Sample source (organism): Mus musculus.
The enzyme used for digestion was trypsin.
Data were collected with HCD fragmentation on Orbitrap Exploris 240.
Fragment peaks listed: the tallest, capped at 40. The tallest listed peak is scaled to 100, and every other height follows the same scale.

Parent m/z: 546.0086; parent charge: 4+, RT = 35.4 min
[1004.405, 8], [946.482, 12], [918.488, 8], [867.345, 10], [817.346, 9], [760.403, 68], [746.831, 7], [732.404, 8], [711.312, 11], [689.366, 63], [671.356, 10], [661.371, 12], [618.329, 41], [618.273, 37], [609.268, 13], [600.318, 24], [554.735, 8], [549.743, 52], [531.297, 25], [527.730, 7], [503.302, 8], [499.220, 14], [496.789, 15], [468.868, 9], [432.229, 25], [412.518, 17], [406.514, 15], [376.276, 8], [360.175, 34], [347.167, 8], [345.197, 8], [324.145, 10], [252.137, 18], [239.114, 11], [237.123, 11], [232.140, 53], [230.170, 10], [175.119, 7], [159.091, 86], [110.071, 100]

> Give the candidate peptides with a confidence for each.
[TMT6plex]-DSVSAAWHTYDTDRDGR (99%)

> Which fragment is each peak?
175.119 y1
232.140 y2
347.167 y3
252.137 y4++
360.175 y6++
499.220 y8++
549.743 y9++
618.273 y10++
412.518 y10+++
711.312 y11++
746.831 y12++
345.197 b1
432.229 b2
531.297 b3
618.329 b4
689.366 b5
760.403 b6
946.482 b7
817.346 y7-NH3
609.268 y10-H2O++
600.318 b4-H2O
671.356 b5-H2O
503.302 a3
661.371 a5
732.404 a6
918.488 a7
239.114 int. HT
324.145 int. WH
110.071 immonium H
159.091 immonium W
230.170 tag ion